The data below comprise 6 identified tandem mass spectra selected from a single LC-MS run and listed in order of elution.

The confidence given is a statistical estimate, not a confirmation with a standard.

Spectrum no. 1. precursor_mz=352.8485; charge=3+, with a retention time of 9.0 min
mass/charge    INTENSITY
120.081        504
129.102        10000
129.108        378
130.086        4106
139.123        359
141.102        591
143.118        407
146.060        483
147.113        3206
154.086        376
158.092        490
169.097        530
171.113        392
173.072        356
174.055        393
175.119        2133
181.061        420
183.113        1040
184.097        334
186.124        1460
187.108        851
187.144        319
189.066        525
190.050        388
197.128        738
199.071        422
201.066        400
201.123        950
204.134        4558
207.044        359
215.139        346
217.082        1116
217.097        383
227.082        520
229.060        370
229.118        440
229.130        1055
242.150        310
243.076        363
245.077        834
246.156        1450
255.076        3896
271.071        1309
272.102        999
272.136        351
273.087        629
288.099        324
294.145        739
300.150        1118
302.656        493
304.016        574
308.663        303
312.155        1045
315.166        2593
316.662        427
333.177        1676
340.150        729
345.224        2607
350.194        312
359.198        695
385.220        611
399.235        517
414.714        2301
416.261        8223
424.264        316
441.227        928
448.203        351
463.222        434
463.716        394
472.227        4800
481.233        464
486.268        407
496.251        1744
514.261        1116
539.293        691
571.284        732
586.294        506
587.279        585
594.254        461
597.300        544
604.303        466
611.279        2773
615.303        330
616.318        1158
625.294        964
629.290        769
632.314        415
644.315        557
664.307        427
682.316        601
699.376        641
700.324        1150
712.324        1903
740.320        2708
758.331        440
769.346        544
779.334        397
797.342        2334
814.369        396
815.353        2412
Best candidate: LDE[Dehydrated]LRDEGK (prob. 0.85)
Fragment annotation: 129.102: y1-18, 472.227: y8^2, 204.134: y2, 130.086: y1-17, 147.113: y1, 315.166: y3-18, 414.714: y7^2, 496.251: internal DE[Dehydrated]LR, 333.177: y3, 186.124: y2-18, 514.261: internal LRDE, 312.155: a3, 201.123: a2, 187.108: y2-17, 294.145: y5-17^2, 340.150: b3, 359.198: y6^2, 699.376: y6-18, 385.220: internal LRD, 587.279: y5-17, 586.294: y5-18, 302.656: y5^2, 604.303: y5, 229.118: b2, 463.222: y8-18^2, 463.716: y8-17^2, 448.203: y4, 350.194: y6-18^2

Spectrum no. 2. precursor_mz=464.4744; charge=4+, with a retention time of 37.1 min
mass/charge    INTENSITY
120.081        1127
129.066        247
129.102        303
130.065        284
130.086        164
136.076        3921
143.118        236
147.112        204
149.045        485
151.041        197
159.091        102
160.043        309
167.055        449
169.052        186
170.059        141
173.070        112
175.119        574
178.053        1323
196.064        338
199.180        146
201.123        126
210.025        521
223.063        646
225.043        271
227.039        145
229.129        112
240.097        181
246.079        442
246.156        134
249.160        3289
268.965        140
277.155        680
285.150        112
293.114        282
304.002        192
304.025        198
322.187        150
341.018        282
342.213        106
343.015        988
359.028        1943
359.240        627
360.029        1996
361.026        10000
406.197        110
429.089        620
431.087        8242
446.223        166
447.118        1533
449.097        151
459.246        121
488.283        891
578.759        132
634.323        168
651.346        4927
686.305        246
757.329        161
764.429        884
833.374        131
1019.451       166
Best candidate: EQLLSGAHWMDQHFR (prob. 0.90)
Fragment annotation: 120.081: immonium F, 175.119: y1, 686.305: y11^2, 240.097: b2-18, 1019.451: y7, 322.187: y2, 578.759: y8^2, 833.374: y6, 459.246: y3, 159.091: immonium W

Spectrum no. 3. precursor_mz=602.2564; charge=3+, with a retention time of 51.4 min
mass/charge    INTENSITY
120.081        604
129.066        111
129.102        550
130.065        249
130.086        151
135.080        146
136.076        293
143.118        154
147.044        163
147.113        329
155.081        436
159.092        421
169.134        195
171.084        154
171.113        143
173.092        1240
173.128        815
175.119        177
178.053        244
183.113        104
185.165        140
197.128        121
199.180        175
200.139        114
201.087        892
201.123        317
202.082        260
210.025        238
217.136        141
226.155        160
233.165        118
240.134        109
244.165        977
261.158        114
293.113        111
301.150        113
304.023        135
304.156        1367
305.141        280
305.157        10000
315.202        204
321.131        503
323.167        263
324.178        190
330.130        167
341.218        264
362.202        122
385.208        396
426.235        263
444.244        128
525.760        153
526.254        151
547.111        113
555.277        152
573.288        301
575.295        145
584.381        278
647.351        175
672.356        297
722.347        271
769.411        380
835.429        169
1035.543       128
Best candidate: AEEYEFLTPVEEAPK and an iron(III) ion in place of three protons (+52.911 Da), position not fixed by the fragments (prob. 0.90)
Fragment annotation: 173.092: a2, 244.165: y2, 201.087: b2, 120.081: immonium F, 129.102: y1-18, 385.208: y7^2, 769.411: y7, 147.113: y1, 573.288: y5, 672.356: y6, 136.076: immonium Y, 426.235: y4-18, 315.202: y3, 330.130: internal EEA, 226.155: y2-18, 555.277: y5-18, 130.086: y1-17, 526.254: internal PVEEA, 444.244: y4

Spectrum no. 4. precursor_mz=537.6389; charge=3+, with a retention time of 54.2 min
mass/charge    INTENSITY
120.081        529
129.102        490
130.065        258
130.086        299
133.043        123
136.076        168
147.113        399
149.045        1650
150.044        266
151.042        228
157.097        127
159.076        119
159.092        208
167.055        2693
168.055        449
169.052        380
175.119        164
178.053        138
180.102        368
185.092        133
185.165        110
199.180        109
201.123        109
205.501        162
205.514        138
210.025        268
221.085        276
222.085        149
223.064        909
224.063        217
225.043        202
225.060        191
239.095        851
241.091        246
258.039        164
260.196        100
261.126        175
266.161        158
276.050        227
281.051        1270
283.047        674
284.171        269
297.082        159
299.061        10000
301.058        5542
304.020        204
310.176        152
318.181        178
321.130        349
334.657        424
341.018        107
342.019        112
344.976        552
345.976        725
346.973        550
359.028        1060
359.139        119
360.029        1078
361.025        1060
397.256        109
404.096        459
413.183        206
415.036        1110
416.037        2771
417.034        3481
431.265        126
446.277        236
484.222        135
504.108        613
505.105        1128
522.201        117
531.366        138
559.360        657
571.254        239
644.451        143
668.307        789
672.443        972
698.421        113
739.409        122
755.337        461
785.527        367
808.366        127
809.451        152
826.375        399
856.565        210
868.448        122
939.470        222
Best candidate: KGFLLLLASPSACYK (prob. 0.90)
Fragment annotation: 672.443: b6, 668.307: y6, 559.360: b5, 120.081: immonium F, 129.102: y1-18, 755.337: y7, 334.657: y6^2, 826.375: y8, 147.113: y1, 785.527: b7, 130.086: y1-17, 571.254: y5, 446.277: b4, 856.565: b8, 413.183: y3, 136.076: immonium Y, 310.176: y2, 644.451: a6, 531.366: a5, 484.222: y4, 808.366: y8-18

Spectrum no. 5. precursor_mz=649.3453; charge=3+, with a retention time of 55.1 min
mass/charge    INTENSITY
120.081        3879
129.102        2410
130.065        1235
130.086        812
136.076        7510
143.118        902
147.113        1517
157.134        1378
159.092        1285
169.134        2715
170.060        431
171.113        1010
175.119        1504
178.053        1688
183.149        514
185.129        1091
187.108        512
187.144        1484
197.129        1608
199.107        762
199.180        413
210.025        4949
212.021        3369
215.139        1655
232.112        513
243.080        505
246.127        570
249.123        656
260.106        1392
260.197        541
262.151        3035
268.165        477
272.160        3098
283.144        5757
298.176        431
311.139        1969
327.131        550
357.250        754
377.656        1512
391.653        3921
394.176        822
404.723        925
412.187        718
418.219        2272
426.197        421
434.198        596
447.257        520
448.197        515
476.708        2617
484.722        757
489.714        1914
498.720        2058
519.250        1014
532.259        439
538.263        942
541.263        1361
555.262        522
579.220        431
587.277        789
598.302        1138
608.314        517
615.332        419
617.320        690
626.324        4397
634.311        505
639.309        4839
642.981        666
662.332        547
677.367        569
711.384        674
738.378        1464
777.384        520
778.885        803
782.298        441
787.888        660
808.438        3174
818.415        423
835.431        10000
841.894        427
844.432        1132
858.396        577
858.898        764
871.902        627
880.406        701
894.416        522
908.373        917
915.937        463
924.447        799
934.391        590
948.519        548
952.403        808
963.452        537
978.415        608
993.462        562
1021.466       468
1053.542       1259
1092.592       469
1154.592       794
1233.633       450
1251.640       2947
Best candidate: YFTLGLPTGSTPLGCYKK (prob. 0.99)
Fragment annotation: 136.076: immonium Y, 283.144: a2, 626.324: y12^2, 120.081: immonium F, 808.438: y7, 272.160: internal TLG, 1251.640: y12, 129.102: y1-18, 311.139: b2, 147.113: y1, 541.263: internal PTGSTP, 1053.542: y10, 598.302: y5, 404.723: y7^2, 394.176: b3-18, 130.086: y1-17, 1154.592: y11, 412.187: b3, 617.320: y12-18^2, 711.384: y6, 677.367: b6-18, 662.332: internal PLGCYK, 268.165: internal GLP, 1233.633: y12-18

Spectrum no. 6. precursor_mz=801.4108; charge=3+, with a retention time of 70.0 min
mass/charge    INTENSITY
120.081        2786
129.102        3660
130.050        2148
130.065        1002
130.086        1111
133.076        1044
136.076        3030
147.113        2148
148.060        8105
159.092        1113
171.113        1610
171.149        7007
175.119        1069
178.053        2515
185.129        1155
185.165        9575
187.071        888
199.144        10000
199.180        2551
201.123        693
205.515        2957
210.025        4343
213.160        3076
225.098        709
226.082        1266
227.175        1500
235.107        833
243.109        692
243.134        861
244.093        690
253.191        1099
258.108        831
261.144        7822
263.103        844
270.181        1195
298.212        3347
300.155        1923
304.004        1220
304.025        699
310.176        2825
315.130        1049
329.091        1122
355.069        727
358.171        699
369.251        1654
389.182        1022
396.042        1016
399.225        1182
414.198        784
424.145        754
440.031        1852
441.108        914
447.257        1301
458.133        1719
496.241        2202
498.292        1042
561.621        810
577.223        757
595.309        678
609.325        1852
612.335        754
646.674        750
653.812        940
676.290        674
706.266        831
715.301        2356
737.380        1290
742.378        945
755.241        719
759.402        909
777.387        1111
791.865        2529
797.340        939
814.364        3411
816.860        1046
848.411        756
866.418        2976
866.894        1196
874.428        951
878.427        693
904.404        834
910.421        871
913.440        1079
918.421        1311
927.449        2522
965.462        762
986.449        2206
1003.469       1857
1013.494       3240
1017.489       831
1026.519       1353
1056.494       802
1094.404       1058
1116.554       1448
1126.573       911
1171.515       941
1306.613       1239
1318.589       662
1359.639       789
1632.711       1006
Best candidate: VVVAENFDEIVNNENKDVLIE (prob. 0.99)
Fragment annotation: 199.144: b2, 148.060: y1, 261.144: y2, 171.149: a2, 298.212: b3, 120.081: immonium F, 986.449: b9-17, 130.050: y1-18, 300.155: internal VAE, 1003.469: b9, 369.251: b4, 1116.554: b10, 270.181: internal VVA, 399.225: internal VVAE, 315.130: internal AEN, 498.292: b5, 874.428: b8, 742.378: b7-17, 759.402: b7, 243.134: y2-18, 1017.489: y17^2, 414.198: internal VAEN, 965.462: b17^2, 612.335: b6, 358.171: internal NKD, 595.309: b6-17

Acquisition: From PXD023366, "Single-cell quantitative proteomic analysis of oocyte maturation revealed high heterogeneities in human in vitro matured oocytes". The sample was prepared from Homo sapiens. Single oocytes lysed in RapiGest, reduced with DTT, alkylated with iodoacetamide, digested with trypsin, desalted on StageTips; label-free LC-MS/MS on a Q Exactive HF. Conditions of this sample: material: oocyte (single cell); time: germinal vesicle stage; treatment: none (immature). The protein sample was treated with trypsin for digestion. For these measurements the instrument was Q Exactive HF and fragmentation was done by HCD.